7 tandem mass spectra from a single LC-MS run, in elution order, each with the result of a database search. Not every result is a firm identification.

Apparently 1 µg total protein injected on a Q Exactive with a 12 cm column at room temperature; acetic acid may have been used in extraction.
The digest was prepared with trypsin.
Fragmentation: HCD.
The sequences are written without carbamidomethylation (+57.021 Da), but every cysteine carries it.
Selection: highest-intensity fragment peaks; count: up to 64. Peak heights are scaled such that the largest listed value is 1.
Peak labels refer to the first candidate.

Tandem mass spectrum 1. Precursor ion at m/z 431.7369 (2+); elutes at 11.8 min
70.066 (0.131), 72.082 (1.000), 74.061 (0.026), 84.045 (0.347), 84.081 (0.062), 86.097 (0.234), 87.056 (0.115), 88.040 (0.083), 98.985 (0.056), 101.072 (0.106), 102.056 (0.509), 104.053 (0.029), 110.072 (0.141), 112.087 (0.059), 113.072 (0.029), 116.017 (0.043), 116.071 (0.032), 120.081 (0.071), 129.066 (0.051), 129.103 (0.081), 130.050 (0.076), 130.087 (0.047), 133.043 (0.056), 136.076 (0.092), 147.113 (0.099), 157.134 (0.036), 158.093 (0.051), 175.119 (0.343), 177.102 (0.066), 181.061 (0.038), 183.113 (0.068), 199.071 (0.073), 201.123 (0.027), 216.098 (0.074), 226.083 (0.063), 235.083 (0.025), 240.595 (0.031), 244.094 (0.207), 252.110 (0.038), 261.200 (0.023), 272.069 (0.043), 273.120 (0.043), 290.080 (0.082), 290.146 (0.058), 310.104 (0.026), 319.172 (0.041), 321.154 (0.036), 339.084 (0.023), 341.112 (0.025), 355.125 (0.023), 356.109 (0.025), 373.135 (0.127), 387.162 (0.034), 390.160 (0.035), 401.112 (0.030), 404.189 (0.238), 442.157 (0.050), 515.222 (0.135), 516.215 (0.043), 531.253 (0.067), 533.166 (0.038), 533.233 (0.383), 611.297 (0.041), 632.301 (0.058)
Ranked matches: not identified
Observed mass: 861.459 Da
Part of the spectrum fits: NEECEVENDR (3+, m/z 431.84): y1+ 175.119, b2+ 244.094, y2+ 290.146, b3+ 373.135, y3+ 404.189, b4+ 533.166, y4+ 533.233, y5+ 632.301

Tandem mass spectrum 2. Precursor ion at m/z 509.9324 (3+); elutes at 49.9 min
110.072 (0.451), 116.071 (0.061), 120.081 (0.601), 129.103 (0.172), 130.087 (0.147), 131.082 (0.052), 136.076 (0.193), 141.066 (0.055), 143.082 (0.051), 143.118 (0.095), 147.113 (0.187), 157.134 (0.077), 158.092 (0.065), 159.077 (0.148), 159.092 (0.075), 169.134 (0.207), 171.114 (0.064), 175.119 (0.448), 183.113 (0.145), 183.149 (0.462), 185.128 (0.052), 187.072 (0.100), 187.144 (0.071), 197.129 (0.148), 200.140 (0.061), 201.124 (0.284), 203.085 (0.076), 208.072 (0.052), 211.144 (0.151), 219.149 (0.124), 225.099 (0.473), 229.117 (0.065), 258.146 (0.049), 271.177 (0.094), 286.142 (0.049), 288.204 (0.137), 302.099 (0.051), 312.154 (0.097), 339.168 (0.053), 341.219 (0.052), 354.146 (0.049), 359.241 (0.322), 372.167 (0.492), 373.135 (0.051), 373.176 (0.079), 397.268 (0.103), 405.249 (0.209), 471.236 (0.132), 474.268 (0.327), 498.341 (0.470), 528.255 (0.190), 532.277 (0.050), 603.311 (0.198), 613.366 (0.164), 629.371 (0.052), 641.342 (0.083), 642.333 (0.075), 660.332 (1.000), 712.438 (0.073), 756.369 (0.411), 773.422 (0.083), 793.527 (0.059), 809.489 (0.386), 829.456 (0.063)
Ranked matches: no peptide assigned
Observed mass: 1526.775 Da

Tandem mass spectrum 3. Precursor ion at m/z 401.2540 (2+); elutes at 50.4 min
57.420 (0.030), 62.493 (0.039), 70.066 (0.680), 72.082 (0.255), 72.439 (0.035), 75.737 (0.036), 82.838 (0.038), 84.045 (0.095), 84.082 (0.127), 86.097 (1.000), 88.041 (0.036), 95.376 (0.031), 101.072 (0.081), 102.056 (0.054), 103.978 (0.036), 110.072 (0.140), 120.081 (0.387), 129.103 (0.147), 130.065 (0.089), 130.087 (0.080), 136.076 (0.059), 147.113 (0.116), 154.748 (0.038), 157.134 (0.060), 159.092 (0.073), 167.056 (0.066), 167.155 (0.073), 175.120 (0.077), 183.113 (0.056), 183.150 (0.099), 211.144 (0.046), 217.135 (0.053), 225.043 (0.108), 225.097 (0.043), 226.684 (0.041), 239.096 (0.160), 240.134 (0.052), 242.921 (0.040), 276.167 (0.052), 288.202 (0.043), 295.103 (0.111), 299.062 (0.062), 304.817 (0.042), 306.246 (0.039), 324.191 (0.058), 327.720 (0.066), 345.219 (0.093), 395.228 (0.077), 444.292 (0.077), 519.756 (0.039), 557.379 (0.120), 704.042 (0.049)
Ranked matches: no peptide assigned
Observed mass: 800.493 Da

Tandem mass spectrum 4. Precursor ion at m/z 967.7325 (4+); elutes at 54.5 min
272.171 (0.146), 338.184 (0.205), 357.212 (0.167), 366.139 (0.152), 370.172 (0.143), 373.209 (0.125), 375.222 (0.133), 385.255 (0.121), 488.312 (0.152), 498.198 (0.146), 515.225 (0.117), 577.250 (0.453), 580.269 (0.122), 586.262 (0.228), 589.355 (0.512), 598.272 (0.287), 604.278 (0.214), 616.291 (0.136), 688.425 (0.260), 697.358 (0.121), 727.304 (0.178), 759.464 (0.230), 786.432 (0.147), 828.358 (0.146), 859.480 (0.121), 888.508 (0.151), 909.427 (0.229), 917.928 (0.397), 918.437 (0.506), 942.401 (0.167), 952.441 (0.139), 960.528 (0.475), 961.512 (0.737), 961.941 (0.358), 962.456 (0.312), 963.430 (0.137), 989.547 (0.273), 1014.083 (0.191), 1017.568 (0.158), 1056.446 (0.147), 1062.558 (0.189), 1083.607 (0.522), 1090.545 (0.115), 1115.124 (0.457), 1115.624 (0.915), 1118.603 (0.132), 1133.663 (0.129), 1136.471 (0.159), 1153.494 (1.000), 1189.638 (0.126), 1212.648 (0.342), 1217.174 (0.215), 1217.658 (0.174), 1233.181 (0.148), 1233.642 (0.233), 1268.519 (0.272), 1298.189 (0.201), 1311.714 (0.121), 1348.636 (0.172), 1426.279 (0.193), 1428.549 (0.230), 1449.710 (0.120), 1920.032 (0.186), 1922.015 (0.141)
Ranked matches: not identified
Observed mass: 3866.901 Da
Part of the spectrum fits: DISQDGTTYTYDLCDPNNTEMEYR (3+, m/z 967.74): y2+ 338.184, y5+ 727.304, y6+ 828.358, y7+ 942.401, y8+ 1056.446, y9+ 1153.494, y10+ 1268.519, y11+ 1428.549

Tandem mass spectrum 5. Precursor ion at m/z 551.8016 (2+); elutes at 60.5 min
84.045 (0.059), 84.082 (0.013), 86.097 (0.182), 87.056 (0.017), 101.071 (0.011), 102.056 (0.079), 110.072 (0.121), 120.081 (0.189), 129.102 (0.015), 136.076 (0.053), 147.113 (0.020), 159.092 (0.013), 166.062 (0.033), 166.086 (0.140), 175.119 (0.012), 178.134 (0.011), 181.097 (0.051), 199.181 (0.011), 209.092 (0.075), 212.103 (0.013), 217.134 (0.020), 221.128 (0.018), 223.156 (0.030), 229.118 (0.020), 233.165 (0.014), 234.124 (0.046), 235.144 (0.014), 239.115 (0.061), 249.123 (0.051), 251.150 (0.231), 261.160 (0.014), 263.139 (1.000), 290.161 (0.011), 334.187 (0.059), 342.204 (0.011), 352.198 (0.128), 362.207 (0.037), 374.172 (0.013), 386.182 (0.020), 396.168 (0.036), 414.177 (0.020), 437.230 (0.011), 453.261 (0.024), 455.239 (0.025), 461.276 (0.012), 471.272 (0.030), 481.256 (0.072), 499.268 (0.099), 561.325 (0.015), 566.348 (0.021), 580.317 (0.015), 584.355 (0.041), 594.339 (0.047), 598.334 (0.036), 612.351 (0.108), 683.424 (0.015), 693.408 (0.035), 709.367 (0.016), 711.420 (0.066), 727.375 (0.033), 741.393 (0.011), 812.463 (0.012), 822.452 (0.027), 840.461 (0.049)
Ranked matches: unknown
Observed mass: 1101.589 Da

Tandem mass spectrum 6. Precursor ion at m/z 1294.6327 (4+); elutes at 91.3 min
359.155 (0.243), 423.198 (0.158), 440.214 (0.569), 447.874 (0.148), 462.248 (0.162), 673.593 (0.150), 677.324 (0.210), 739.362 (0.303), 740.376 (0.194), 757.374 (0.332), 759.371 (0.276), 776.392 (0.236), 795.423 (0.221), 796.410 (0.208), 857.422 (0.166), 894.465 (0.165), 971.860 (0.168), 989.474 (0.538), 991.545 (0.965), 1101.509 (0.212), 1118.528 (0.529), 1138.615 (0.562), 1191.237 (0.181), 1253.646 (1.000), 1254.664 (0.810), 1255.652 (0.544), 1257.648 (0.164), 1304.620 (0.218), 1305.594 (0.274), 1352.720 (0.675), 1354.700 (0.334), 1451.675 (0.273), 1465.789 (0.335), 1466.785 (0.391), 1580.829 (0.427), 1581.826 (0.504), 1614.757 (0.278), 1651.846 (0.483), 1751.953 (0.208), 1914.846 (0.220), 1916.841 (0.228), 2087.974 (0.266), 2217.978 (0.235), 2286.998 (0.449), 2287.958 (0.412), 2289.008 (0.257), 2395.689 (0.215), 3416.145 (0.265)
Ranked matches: unknown
Observed mass: 5174.502 Da

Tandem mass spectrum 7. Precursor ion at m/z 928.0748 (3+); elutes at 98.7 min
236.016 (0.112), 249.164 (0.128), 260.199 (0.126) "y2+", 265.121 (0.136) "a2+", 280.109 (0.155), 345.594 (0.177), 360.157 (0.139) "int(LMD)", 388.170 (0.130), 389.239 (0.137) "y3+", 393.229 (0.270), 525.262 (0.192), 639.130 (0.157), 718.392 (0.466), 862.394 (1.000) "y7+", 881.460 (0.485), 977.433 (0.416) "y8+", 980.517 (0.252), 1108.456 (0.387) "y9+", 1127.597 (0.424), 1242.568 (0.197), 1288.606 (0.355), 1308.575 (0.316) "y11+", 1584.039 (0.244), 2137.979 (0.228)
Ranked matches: {"EYILM(ox)SIEDGFCSLMDPESCELK": 0.90}
Calculated mass: 2781.1893 Da | Mass error: +4.8 ppm | Observed mass: 2781.203 Da